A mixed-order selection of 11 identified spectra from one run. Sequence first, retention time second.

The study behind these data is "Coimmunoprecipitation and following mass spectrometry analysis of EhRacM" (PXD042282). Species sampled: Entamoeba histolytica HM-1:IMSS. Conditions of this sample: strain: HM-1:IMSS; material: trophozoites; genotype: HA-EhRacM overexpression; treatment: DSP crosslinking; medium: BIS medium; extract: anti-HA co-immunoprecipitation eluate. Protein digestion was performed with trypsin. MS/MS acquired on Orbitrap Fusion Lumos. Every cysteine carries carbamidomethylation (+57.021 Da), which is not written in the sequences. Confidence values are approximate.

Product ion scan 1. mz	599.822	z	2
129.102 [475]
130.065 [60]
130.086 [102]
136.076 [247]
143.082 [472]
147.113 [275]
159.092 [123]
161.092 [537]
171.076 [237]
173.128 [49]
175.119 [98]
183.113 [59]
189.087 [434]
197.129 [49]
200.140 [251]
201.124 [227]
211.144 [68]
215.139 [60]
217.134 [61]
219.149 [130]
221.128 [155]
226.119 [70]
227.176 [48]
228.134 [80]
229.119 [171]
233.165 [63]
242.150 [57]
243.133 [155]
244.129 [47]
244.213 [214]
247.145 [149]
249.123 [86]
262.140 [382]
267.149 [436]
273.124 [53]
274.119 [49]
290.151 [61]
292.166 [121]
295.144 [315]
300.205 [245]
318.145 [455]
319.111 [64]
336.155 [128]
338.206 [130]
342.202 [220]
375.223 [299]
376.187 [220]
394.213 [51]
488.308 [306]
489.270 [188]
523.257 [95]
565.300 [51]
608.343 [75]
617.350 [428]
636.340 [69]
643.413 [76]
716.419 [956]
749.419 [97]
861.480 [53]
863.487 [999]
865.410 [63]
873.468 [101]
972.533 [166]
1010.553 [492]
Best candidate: STFFVELLDK
P(correct): 0.99
Fragment matches:
129.102 → y1-H2O
130.086 → y1-NH3
147.113 → y1
161.092 → a2
171.076 → b2-H2O
189.087 → b2
201.124 → internal-VE-CO
215.139 → internal-EL-CO
219.149 → internal-FV-CO
221.128 → internal-TF-CO
227.176 → internal-LL
229.119 → internal-VE
243.133 → internal-EL
244.129 → y2-H2O
247.145 → internal-FV
249.123 → internal-TF
262.140 → y2
267.149 → internal-FF-CO
295.144 → internal-FF
318.145 → b3-H2O
336.155 → b3
342.202 → internal-VEL
375.223 → y3
376.187 → internal-FVE
394.213 → internal-FFV
488.308 → y4
489.270 → internal-FVEL
523.257 → internal-FFVE
617.350 → y5
716.419 → y6
863.487 → y7
1010.553 → y8
Elution time: 79.8 minutes

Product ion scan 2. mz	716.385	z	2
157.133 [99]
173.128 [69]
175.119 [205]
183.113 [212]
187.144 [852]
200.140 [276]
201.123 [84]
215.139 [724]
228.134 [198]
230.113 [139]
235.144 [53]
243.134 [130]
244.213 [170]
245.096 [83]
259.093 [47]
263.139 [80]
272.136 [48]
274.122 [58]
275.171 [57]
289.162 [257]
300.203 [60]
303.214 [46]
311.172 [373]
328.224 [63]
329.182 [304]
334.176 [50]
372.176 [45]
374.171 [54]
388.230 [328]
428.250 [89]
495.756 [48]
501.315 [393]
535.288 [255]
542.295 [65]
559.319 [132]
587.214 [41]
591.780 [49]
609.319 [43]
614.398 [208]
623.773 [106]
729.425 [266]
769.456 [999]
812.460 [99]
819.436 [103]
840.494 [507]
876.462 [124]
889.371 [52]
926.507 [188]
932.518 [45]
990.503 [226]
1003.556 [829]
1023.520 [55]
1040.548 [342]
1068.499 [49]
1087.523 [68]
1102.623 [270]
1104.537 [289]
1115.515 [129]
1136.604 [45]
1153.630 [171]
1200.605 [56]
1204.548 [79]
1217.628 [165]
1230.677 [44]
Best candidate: TLLNNM[Oxidation]DIIVNR
P(correct): 0.99
Fragment matches:
175.119 → y1
187.144 → a2
215.139 → b2
272.136 → y2-NH3
289.162 → y2
328.224 → b3
388.230 → y3
495.756 → y8^2
501.315 → y4
609.319 → y10^2
614.398 → y5
729.425 → y6
812.460 → y7-CH4SO
876.462 → y7
926.507 → y8-CH4SO
990.503 → y8
1040.548 → y9-CH4SO
1087.523 → y9-NH3
1104.537 → y9
1153.630 → y10-CH4SO
1200.605 → y10-NH3
1217.628 → y10
Probable second peptide in the scan: VTQVYAPLPSVTR (2+), giving b2 201.123, b3 329.182, b4 428.250, y5 559.319, y7 769.456, y8 840.494, y9 1003.556, y10 1102.623, y11 1230.677
Elution time: 58.2 minutes

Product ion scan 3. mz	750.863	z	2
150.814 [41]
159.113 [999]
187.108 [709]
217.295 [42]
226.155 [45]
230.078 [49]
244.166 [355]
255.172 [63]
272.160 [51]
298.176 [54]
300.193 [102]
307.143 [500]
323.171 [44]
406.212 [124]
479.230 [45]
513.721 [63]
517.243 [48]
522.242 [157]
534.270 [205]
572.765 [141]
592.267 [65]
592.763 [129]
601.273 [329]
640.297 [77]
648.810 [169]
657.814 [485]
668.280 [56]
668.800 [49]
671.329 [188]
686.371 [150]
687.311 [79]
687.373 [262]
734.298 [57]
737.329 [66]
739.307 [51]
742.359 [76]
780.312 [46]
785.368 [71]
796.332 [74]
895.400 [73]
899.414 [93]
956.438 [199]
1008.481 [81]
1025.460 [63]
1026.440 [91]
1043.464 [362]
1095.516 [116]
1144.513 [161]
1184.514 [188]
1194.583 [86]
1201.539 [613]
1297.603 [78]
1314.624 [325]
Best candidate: SVLGTSGNNHQVCK
P(correct): 0.99
Fragment matches:
159.113 → a2
187.108 → b2
272.160 → internal-LGT
300.193 → b3
307.143 → y2
406.212 → y3
513.721 → y9-NH3^2
517.243 → y4-NH3
522.242 → y9^2
534.270 → y4
572.765 → y10^2
592.267 → y11-H2O^2
592.763 → y11-NH3^2
601.273 → y11^2
648.810 → y12-H2O^2
657.814 → y12^2
668.800 → b13-H2O^2
671.329 → y5
742.359 → parent-NH3^2
785.368 → y6
899.414 → y7
956.438 → y8
1025.460 → y9-H2O
1026.440 → y9-NH3
1043.464 → y9
1095.516 → b11
1144.513 → y10
1184.514 → y11-NH3
1194.583 → b12
1201.539 → y11
1297.603 → y12-NH3
1314.624 → y12
Elution time: 26.8 minutes

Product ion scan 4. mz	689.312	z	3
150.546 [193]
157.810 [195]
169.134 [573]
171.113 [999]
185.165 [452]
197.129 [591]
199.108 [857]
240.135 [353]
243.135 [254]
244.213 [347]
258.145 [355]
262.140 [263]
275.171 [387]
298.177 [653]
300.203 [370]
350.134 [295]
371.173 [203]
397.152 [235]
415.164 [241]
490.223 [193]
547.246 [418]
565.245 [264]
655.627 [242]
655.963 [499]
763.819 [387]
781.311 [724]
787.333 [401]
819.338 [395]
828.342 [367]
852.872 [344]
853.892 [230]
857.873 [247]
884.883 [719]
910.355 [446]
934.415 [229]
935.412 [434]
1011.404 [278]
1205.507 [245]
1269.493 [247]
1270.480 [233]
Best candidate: TPVIEEKEETESM[Oxidation]GNNDK
P(correct): 0.99
Fragment matches:
169.134 → internal-PV-CO
171.113 → a2
197.129 → internal-PV
199.108 → b2
240.135 → internal-EK-H2O
243.135 → internal-IE
258.145 → internal-EK
262.140 → y2
298.177 → b3
490.223 → y4
547.246 → y5
655.627 → y17^3
655.963 → y17^3 iso1
763.819 → y13^2
781.311 → y7
819.338 → y14-H2O^2
828.342 → y14^2
884.883 → y15^2
910.355 → y8
934.415 → y16^2
1011.404 → y9
1269.493 → y11
Elution time: 31.5 minutes

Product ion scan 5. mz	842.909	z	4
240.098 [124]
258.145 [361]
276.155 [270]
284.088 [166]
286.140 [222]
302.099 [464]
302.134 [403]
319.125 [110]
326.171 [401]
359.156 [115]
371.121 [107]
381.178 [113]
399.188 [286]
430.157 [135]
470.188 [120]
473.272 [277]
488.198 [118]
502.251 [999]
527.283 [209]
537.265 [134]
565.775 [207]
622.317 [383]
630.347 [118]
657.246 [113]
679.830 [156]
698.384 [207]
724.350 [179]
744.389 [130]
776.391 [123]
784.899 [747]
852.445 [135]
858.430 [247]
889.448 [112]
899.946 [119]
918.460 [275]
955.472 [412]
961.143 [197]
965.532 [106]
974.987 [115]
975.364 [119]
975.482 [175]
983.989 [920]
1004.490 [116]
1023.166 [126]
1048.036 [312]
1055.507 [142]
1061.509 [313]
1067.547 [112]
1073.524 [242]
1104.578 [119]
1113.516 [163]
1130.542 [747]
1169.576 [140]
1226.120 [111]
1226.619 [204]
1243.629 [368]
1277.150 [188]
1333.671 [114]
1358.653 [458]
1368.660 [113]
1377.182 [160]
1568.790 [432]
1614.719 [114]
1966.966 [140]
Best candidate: SVDGEQSNTNEIKPATEPIDLGSQNNKPEEK
P(correct): 0.99
Fragment matches:
258.145 → y2-H2O
276.155 → y2
284.088 → internal-DGE-H2O
286.140 → internal-DLG
302.099 → internal-DGE
302.134 → b3
326.171 → internal-PID
359.156 → b4
399.188 → internal-PATE
430.157 → internal-DGEQ
470.188 → b5-H2O
488.198 → b5
502.251 → y4
537.265 → y9^2
565.775 → y10^2
622.317 → y11^2
630.347 → y5
679.830 → y12^2
744.389 → y6
776.391 → y14-NH3^2
784.899 → y14^2
858.430 → y7
889.448 → y24^3
899.946 → y16^2
918.460 → y25^3
961.143 → y26^3
974.987 → y18-H2O^2
975.482 → y18-NH3^2
983.989 → y18^2
1023.166 → y28^3
1048.036 → y19^2
1055.507 → y9-H2O
1061.509 → y29^3
1073.524 → y9
1104.578 → y20^2
1113.516 → y10-NH3
1130.542 → y10
1226.120 → y22^2
1226.619 → y22^2 iso1
1243.629 → y11
1333.671 → y24^2
1358.653 → y12
1368.660 → y25-NH3^2
1377.182 → y25^2
1568.790 → y14
1966.966 → y18
Elution time: 47.0 minutes

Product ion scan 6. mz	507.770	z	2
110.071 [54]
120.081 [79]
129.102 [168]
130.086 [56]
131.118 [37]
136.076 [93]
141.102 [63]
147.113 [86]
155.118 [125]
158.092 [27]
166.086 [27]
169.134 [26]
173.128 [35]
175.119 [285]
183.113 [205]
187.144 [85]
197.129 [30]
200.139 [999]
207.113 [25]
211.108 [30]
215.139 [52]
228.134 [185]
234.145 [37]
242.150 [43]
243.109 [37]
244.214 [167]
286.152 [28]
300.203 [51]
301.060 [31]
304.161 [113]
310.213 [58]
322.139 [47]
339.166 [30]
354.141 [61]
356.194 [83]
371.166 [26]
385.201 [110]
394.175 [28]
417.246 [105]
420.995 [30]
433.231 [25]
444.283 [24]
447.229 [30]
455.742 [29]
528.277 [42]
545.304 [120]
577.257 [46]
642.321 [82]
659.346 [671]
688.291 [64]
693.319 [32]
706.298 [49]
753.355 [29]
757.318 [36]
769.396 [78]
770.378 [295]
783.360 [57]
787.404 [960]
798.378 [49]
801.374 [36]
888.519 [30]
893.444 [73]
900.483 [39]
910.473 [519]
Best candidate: NLQNQLER
P(correct): 0.99
Fragment matches:
158.092 → y1-NH3
175.119 → y1
200.139 → a2
211.108 → b2-NH3
228.134 → b2
242.150 → internal-LQ
243.109 → internal-QN
286.152 → y2-H2O
304.161 → y2
339.166 → b3-NH3
356.194 → b3
371.166 → internal-QNQ
385.201 → y6-H2O^2
417.246 → y3
528.277 → y4-NH3
545.304 → y4
642.321 → y5-NH3
659.346 → y5
769.396 → y6-H2O
770.378 → y6-NH3
787.404 → y6
900.483 → y7
Elution time: 36.2 minutes

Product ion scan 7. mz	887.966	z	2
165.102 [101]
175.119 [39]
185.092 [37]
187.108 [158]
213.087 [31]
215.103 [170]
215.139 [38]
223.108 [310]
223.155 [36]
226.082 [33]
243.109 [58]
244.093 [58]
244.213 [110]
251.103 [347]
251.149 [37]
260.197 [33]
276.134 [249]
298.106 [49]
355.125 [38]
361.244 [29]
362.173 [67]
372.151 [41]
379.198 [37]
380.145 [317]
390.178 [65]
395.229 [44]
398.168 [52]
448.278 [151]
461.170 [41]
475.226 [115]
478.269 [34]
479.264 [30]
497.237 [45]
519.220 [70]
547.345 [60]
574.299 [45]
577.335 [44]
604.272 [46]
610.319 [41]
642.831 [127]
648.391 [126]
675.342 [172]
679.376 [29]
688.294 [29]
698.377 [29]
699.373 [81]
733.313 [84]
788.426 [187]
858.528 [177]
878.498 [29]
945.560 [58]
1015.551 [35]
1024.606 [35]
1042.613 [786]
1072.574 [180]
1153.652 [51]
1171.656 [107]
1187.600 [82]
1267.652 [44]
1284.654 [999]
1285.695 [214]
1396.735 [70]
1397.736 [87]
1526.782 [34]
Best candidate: DVFQNEPSPITVSTIK
P(correct): 0.99
Fragment matches:
187.108 → a2
215.103 → b2
260.197 → y2
361.244 → y3
362.173 → b3
372.151 → internal-QNE
390.178 → internal-FQN
395.229 → internal-PSPI
448.278 → y4
519.220 → internal-FQNE
547.345 → y5
604.272 → b5
648.391 → y6
698.377 → y13-H2O^2
733.313 → b6
858.528 → y8
945.560 → y9
1024.606 → y10-H2O
1042.613 → y10
1153.652 → y11-H2O
1171.656 → y11
1285.695 → y12
1396.735 → y13-NH3
Probable second peptide in the scan: SYELPDGQVITVGNER (2+), giving y1 175.119, b2 251.103, b3 380.145, y4 475.226, y6 675.342, y7 788.426, y9 1015.551, y10 1072.574, y11 1187.600, y12 1284.654, y13 1397.736, y14 1526.782
Elution time: 66.7 minutes

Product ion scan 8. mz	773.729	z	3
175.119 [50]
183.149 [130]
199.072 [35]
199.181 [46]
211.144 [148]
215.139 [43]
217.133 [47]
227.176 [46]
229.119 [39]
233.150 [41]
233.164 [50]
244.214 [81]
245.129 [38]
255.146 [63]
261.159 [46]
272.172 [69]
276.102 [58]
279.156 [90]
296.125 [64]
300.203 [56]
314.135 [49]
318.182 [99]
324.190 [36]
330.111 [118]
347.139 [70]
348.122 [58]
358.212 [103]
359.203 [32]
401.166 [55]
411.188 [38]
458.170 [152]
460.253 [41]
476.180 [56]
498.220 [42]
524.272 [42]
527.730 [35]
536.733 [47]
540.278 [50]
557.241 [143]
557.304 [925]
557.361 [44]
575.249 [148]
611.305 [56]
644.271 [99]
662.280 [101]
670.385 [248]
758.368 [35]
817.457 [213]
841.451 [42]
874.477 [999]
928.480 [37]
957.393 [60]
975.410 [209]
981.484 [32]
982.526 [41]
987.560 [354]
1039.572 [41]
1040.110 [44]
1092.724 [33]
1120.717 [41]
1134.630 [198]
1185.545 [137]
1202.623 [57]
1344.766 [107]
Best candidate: EAM[Oxidation]QVSPSEPLFLGFLPTSPR
P(correct): 0.99
Fragment matches:
175.119 → y1
183.149 → internal-PL-CO
211.144 → internal-PL
233.164 → internal-LF-CO
255.146 → y2-NH3
261.159 → internal-LF
272.172 → y2
276.102 → internal-M[Oxidation]Q
279.156 → y5^2
296.125 → internal-PSE-H2O
314.135 → internal-PSE
318.182 → internal-FLG
330.111 → b3-H2O
347.139 → internal-AM[Oxidation]Q
348.122 → b3
358.212 → internal-PLF
359.203 → y3
401.166 → internal-SPSE
411.188 → internal-PSEP
458.170 → b4-H2O
460.253 → y4
476.180 → b4
524.272 → internal-PSEPL
540.278 → y5-NH3
557.241 → b5-H2O
557.304 → y5
575.249 → b5
644.271 → b6-H2O
662.280 → b6
670.385 → y6
817.457 → y7
874.477 → y8
957.393 → b9-H2O
975.410 → b9
987.560 → y9
1134.630 → y10
1185.545 → b11
1344.766 → y12
Elution time: 86.5 minutes

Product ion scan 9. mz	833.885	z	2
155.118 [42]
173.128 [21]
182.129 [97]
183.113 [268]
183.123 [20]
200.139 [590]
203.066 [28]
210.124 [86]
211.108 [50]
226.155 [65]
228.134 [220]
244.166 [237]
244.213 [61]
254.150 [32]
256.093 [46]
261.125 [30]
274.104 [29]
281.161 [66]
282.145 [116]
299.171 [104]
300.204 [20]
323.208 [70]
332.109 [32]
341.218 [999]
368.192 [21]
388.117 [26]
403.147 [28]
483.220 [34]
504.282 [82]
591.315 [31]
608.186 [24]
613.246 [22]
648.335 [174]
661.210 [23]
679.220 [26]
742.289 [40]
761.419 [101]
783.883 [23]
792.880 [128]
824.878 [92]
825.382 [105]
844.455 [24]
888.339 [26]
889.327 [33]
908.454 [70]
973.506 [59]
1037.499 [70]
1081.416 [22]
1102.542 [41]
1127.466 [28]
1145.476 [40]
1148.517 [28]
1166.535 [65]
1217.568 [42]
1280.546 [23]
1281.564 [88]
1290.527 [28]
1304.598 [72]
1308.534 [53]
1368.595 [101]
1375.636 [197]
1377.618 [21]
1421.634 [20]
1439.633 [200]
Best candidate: QVASDEEM[Oxidation]LGSYPPK
P(correct): 0.99
Fragment matches:
200.139 → a2
203.066 → internal-SD
210.124 → b2-H2O
211.108 → b2-NH3
226.155 → y2-H2O
228.134 → b2
244.166 → y2
256.093 → internal-ASD-H2O
261.125 → internal-M[Oxidation]L
274.104 → internal-ASD
281.161 → b3-H2O
282.145 → b3-NH3
299.171 → b3
323.208 → y3-H2O
332.109 → internal-SDE
341.218 → y3
368.192 → b4-H2O
403.147 → internal-ASDE
483.220 → b5-H2O
504.282 → y4
591.315 → y5
613.246 → b6-NH3
648.335 → y6
742.289 → b7-NH3
761.419 → y7
824.878 → parent-H2O^2
825.382 → parent-H2O^2 iso1
844.455 → y8-CH4SO
888.339 → b8-H2O
889.327 → b8-NH3
908.454 → y8
1037.499 → y9
1102.542 → y10-CH4SO
1145.476 → b11-H2O
1166.535 → y10
1217.568 → y11-CH4SO
1281.564 → y11
1304.598 → y12-CH4SO
1308.534 → b12-H2O
1368.595 → y12
1375.636 → y13-CH4SO
1421.634 → y13-H2O
1439.633 → y13
Elution time: 45.4 minutes

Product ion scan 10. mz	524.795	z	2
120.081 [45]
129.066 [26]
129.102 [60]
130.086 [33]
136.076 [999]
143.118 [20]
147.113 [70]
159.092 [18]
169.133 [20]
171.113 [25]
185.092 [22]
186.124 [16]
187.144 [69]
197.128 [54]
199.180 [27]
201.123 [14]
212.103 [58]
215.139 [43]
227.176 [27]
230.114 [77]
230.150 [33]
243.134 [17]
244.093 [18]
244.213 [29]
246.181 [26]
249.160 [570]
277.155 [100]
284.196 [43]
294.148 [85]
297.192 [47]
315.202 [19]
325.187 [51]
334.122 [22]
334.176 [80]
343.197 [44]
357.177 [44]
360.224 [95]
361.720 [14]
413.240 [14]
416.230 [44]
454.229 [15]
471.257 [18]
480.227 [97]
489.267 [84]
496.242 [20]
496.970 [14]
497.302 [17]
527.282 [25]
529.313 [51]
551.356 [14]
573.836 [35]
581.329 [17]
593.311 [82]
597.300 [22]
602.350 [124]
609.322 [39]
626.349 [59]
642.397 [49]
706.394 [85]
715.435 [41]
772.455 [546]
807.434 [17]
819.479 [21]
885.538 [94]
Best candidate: GATLIIWM[Oxidation]K
P(correct): 0.99
Fragment matches:
129.066 → b2
129.102 → y1-H2O
130.086 → y1-NH3
147.113 → y1
159.092 → W immonium
212.103 → b3-H2O
230.114 → b3
230.150 → y2-CH4SO
294.148 → y2
315.202 → a4
325.187 → b4-H2O
343.197 → b4
416.230 → y3-CH4SO
480.227 → y3
529.313 → y4-CH4SO
551.356 → b6-H2O
593.311 → y4
642.397 → y5-CH4SO
706.394 → y5
819.479 → y6
Probable second peptide in the scan: YLGLLENVK (2+), giving y2 246.181, b2 277.155, b3 334.176, y3 360.224, y4 489.267, y5 602.350, y6 715.435, y7 772.455, y8 885.538
Elution time: 64.7 minutes

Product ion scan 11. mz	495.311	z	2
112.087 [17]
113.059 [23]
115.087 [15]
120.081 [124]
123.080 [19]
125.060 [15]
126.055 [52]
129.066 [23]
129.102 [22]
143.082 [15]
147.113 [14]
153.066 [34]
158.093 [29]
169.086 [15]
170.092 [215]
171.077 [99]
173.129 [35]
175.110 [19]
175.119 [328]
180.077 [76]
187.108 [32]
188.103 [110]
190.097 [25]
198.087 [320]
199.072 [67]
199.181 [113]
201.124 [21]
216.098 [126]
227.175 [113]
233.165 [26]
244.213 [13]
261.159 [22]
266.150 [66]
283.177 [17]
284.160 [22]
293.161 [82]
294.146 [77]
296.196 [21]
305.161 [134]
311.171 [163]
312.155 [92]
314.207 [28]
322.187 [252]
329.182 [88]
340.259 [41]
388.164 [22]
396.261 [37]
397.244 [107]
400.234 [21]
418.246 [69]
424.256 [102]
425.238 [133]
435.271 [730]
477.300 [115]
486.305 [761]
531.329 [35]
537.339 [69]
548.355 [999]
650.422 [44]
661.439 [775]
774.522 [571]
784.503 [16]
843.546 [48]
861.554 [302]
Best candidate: QSLLLLFR
P(correct): 0.99
Fragment matches:
112.087 → R-NH3 immonium
120.081 → F immonium
158.093 → y1-NH3
173.129 → internal-SL-CO
175.119 → y1
188.103 → a2
198.087 → b2-H2O
199.072 → b2-NH3
199.181 → internal-LL-CO
201.124 → internal-SL
216.098 → b2
227.175 → internal-LL
233.165 → internal-LF-CO
261.159 → internal-LF
296.196 → internal-SLL-H2O
305.161 → y2-NH3
311.171 → b3-H2O
312.155 → b3-NH3
314.207 → internal-SLL
322.187 → y2
329.182 → b3
340.259 → internal-LLL
418.246 → y3-NH3
424.256 → b4-H2O
425.238 → b4-NH3
435.271 → y3
486.305 → parent-H2O^2
531.329 → y4-NH3
537.339 → b5-H2O
548.355 → y4
650.422 → b6-H2O
661.439 → y5
774.522 → y6
843.546 → y7-H2O
861.554 → y7
Elution time: 79.5 minutes